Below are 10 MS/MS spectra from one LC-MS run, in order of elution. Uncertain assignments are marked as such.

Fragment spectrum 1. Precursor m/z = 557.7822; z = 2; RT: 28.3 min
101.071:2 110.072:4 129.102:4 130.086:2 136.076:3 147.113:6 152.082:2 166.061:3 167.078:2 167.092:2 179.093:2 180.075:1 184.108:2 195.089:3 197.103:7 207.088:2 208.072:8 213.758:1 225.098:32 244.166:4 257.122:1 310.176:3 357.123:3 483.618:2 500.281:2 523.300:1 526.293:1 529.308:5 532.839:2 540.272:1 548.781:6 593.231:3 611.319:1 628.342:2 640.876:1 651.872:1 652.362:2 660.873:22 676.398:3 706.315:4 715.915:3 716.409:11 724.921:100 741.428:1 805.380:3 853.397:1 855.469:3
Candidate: TD[Dehydrated]HGAEIVYK
Certainty: 20%
Competing matches: T[Dehydrated]DHGAEIVYK, 10%; TDHGAE[Dehydrated]IVYK, 5%
The site of the modification is ambiguous.
Fragment ions under the best match:
  110.07 H immonium
  129.10 y1-H2O
  130.09 y1-NH3
  136.08 Y immonium
  147.11 y1
  310.18 y2
  593.23 b6
  706.32 b7
  805.38 b8

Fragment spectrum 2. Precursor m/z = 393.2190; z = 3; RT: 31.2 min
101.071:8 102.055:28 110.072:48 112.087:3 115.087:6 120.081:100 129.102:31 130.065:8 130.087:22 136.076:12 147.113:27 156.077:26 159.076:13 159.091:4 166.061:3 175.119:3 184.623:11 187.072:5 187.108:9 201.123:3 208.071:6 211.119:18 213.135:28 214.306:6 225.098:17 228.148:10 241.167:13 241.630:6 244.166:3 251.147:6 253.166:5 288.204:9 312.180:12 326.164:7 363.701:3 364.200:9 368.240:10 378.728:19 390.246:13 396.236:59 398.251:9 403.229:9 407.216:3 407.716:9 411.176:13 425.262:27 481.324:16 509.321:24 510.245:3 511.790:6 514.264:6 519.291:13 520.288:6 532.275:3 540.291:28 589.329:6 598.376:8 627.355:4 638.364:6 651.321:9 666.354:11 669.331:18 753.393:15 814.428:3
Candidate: ARPALEDLRH
Certainty: 99%
Fragment ions:
  102.06 E immonium
  110.07 H immonium
  112.09 R-NH3 immonium
  156.08 y1
  211.12 b2-NH3
  213.14 y3^2
  228.15 b2
  312.18 y2
  326.16 y5-H2O^2
  368.24 a4
  396.24 b4
  425.26 y3
  481.32 a5
  509.32 b5
  511.79 b9^2
  514.26 internal-EDLR
  540.29 y4
  589.33 precursor^2
  638.36 b6
  651.32 y5-H2O
  669.33 y5
  753.39 b7

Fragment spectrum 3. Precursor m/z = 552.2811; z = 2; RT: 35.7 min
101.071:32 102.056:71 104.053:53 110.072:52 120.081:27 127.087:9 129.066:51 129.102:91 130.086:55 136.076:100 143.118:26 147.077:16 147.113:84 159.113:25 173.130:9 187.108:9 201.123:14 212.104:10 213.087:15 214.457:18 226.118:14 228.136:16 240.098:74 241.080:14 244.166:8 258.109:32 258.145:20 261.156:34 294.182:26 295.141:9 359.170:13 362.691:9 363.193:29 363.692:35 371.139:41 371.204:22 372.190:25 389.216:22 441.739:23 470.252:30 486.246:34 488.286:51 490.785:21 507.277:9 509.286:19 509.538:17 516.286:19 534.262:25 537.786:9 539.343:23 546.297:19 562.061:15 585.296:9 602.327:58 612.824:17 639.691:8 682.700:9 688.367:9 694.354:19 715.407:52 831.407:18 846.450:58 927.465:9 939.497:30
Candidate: EQMLNVQNK
Certainty: 99%
Fragment ions:
  101.07 Q immonium
  102.06 a1
  104.05 M immonium
  129.10 y1-H2O
  130.09 y1-NH3
  147.11 y1
  228.14 internal-LN
  240.10 b2-H2O
  241.08 b2-NH3
  258.11 b2
  261.16 y2
  371.14 b3-H2O
  371.20 y3-H2O
  372.19 y3-NH3
  389.22 y3
  488.29 y4
  585.30 y5-NH3
  602.33 y5
  715.41 y6
  846.45 y7

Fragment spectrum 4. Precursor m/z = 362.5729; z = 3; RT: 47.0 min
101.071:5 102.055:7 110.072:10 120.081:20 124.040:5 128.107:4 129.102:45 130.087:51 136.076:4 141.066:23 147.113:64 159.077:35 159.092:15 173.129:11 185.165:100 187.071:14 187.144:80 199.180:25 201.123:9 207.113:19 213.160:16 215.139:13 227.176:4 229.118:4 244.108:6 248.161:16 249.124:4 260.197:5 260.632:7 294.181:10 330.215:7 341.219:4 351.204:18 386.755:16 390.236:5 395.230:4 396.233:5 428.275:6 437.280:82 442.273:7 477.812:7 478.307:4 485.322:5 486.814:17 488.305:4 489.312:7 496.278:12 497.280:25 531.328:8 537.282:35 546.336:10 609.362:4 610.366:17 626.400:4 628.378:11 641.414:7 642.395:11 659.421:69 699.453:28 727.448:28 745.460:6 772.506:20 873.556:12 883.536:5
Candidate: LVTIIRSGVK
Certainty: 99%
Fragment ions:
  129.10 y1-H2O
  130.09 y1-NH3
  147.11 y1
  173.13 internal-VT-CO
  185.17 a2
  187.14 internal-TI-CO
  199.18 internal-II-CO
  201.12 internal-VT
  213.16 b2
  215.14 internal-TI
  227.18 internal-II
  330.22 y6^2
  386.76 y7^2
  390.24 y4
  428.28 y8-H2O^2
  437.28 y8^2
  477.81 y9-H2O^2
  486.81 y9^2
  546.34 y5
  641.41 y6-H2O
  642.40 y6-NH3
  659.42 y6
  772.51 y7
  873.56 y8

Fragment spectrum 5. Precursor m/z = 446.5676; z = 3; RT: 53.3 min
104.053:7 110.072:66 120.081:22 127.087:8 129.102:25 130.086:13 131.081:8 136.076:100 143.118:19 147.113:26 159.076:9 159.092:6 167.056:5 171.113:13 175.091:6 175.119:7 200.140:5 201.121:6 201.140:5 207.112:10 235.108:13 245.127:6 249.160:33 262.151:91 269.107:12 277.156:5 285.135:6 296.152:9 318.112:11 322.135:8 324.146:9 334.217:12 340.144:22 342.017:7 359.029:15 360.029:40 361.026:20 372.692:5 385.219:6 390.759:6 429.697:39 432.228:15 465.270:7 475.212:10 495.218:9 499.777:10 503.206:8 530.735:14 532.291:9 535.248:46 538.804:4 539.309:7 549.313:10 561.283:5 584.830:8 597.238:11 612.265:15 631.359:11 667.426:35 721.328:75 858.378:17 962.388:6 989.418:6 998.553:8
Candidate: TGYSANIVFHTK
Certainty: 90%
Fragment ions:
  110.07 H immonium
  120.08 F immonium
  129.10 y1-H2O
  130.09 y1-NH3
  131.08 a2
  136.08 Y immonium
  147.11 y1
  159.08 b2
  322.14 b3
  385.22 y3
  465.27 y8^2
  499.78 y9-H2O^2
  532.29 y4
  631.36 y5
  998.55 y9-H2O

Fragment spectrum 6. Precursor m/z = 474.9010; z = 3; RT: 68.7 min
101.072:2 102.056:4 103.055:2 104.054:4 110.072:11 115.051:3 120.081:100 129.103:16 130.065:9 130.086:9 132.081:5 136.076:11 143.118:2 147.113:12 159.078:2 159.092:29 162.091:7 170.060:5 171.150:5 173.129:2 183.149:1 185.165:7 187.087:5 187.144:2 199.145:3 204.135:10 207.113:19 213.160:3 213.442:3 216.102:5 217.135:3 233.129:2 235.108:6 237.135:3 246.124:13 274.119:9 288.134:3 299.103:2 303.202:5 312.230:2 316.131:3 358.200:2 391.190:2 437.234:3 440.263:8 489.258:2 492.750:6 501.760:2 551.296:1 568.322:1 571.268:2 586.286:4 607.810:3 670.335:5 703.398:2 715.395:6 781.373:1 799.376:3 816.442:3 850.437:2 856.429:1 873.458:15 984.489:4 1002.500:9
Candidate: FSWEGTFQHVGK
Certainty: 99%
Fragment ions:
  101.07 Q immonium
  102.06 E immonium
  110.07 H immonium
  120.08 F immonium
  129.10 y1-H2O
  130.09 y1-NH3
  147.11 y1
  159.08 internal-GT
  159.09 W immonium
  204.14 y2
  207.11 a2
  235.11 b2
  237.14 internal-HV
  246.12 internal-SW-CO
  274.12 internal-SW
  288.13 internal-WE-CO
  303.20 y3
  316.13 internal-WE
  358.20 y6^2
  437.23 y8^2
  440.26 y4
  492.75 y9-H2O^2
  501.76 y9^2
  551.30 y5-NH3
  568.32 y5
  586.29 y10-NH3^2
  715.40 y6
  816.44 y7
  856.43 y8-NH3
  873.46 y8
  984.49 y9-H2O
  1002.50 y9

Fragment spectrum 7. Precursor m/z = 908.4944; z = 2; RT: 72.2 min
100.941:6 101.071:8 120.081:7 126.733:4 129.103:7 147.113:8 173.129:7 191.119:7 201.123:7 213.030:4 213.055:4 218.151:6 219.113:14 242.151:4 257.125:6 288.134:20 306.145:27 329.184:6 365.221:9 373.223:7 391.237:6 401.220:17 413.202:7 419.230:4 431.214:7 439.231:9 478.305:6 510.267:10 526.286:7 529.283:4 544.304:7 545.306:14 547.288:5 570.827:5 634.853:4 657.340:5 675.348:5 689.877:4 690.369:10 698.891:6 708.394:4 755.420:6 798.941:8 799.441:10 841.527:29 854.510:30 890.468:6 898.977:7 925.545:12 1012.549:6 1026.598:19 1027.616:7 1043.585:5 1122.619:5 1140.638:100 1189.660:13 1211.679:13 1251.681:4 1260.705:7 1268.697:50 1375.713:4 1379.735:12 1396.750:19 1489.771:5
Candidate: AFSIQGAPSDSGPLRIAK via the M+1 peak
Certainty: 99%
Fragment ions:
  101.07 Q immonium
  120.08 F immonium
  129.10 y1-H2O
  147.11 y1
  191.12 a2
  201.12 y2-NH3
  218.15 y2
  219.11 b2
  242.15 internal-IQ
  257.13 internal-QGA
  288.13 b3-H2O
  306.15 b3
  329.18 internal-SIQ
  391.24 a4
  401.22 b4-H2O
  419.23 b4
  547.29 b5
  570.83 y11^2
  634.85 y13^2
  657.34 b7-H2O
  675.35 b7
  689.88 y14-H2O^2
  690.37 y14-NH3^2
  755.42 y15^2
  798.94 y16^2
  799.44 y16^2 isotope
  841.53 y8
  1043.59 y10
  1122.62 y11-H2O
  1140.64 y11
  1211.68 y12
  1251.68 y13-NH3
  1268.70 y13
  1379.74 y14-NH3
  1396.75 y14

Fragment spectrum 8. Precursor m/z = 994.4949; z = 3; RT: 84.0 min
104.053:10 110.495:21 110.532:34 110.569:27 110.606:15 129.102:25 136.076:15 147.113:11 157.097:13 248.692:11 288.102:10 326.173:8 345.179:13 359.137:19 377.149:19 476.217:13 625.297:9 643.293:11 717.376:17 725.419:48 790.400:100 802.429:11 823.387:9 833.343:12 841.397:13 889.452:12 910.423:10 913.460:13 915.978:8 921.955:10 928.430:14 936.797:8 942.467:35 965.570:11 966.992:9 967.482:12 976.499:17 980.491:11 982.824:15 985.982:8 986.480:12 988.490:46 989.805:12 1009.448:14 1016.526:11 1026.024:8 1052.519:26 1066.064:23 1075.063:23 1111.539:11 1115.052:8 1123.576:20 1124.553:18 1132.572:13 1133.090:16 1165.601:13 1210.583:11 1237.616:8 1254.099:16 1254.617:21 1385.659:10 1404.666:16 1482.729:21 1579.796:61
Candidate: KSSAVSPTPDITSEPPGYIYSSNFHAVK via the M+2 peak
Certainty: 90%
Fragment ions:
  129.10 y1-H2O
  136.08 Y immonium
  147.11 y1
  326.17 internal-PDI
  345.18 internal-SSAV
  643.29 internal-PDITSE
  790.40 y14^2
  802.43 y7
  889.45 y8
  1052.52 y9
  1111.54 y20^2
  1124.55 b22-NH3^2
  1165.60 y10
  1210.58 y22^2
  1254.10 y23^2
  1254.62 b13-NH3
  1385.66 y12
  1482.73 y13
  1579.80 y14

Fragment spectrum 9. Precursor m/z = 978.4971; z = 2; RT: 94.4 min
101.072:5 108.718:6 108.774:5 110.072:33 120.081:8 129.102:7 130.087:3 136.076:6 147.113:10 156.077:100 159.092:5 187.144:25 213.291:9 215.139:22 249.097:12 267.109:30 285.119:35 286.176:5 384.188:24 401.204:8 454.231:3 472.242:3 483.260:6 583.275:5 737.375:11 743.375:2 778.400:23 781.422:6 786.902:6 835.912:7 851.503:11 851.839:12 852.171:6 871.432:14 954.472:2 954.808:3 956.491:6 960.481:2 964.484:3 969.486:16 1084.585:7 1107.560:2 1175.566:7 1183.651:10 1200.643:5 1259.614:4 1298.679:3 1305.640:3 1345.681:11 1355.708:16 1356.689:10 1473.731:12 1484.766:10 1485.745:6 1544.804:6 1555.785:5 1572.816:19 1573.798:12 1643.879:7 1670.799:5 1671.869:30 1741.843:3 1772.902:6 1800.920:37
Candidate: TLADAEGDVFRGLQVVEH
Certainty: 99%
Fragment ions:
  101.07 Q immonium
  110.07 H immonium
  120.08 F immonium
  156.08 y1
  187.14 a2
  215.14 b2
  267.11 y2-H2O
  285.12 y2
  286.18 b3
  384.19 y3
  401.20 b4
  454.23 b5-H2O
  472.24 b5
  483.26 y4
  583.28 b6-H2O
  737.38 b14^2
  778.40 y14^2
  781.42 y7
  786.90 b15^2
  835.91 y15^2
  871.43 y16^2
  969.49 precursor-H2O^2
  1084.59 y9
  1175.57 b11
  1183.65 y10
  1298.68 y11
  1345.68 b13
  1355.71 y12
  1473.73 b14
  1484.77 y13
  1544.80 a15
  1555.79 y14
  1572.82 b15
  1643.88 a16
  1670.80 y15
  1671.87 b16
  1741.84 y16
  1800.92 b17

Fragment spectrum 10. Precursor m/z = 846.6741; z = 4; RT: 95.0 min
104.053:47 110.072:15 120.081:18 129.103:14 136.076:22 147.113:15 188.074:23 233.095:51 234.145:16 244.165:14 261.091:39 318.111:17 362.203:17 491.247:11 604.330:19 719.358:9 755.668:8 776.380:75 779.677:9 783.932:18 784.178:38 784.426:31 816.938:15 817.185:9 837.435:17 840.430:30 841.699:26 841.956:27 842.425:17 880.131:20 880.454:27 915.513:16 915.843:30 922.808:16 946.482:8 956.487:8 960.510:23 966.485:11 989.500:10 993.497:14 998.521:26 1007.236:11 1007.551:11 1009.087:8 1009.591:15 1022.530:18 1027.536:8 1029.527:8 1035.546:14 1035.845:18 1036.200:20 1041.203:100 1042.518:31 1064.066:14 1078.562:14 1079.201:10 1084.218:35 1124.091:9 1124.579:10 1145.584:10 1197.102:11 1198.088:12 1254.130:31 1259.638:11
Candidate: MEGANIQPNRVTYQRLIAAYCNVGDIEGASK via the M+2 peak
Certainty: 98%
Fragment ions:
  104.05 M immonium
  129.10 y1-H2O
  136.08 Y immonium
  147.11 y1
  233.10 a2
  234.15 y2
  261.09 b2
  318.11 b3
  362.20 y4
  491.25 y5
  604.33 y6
  719.36 y7
  776.38 y8
  880.13 y24^3
  922.81 y25^3
  960.51 y26^3
  989.50 y10
  998.52 y27^3
  1041.20 y29^3
  1064.07 b19^2
  1079.20 b30^3
  1084.22 y30^3
  1145.58 b20^2
  1197.10 b21^2
  1254.13 b22^2

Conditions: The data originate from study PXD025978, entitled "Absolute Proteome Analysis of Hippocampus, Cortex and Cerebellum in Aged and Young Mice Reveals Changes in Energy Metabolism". The sample material stems from Mus musculus. The sample: strain: C57BL/10J; extract: SDS lysate, MED FASP LysC and trypsin digest. The protease used was trypsin. Note that the data were acquired on Q Exactive HF with HCD fragmentation.